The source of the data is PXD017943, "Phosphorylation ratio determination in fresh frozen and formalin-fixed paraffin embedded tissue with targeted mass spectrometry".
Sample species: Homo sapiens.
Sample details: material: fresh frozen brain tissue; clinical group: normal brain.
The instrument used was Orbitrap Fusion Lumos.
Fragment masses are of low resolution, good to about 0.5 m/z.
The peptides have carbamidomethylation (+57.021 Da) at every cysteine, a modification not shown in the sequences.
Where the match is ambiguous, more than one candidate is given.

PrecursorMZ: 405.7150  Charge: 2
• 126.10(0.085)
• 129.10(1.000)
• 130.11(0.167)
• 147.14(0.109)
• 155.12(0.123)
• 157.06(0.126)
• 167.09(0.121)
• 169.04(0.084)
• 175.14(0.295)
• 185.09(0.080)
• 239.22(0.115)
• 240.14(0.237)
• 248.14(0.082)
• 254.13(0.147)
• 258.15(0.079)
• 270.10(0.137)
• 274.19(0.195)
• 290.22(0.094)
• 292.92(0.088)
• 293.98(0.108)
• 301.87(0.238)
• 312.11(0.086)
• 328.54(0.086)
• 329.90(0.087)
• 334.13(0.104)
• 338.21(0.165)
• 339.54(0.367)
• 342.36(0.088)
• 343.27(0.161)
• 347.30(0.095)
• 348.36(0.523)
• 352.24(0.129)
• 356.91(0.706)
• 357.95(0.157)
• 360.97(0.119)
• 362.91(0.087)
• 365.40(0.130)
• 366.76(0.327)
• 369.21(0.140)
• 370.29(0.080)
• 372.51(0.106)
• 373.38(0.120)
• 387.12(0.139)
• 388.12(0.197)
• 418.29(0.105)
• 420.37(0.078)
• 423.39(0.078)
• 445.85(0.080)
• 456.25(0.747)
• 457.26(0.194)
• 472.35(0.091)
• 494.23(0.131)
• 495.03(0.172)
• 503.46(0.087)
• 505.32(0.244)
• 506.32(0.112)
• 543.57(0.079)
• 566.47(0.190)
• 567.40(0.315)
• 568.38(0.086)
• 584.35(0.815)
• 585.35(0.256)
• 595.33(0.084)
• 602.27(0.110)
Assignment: no reliable match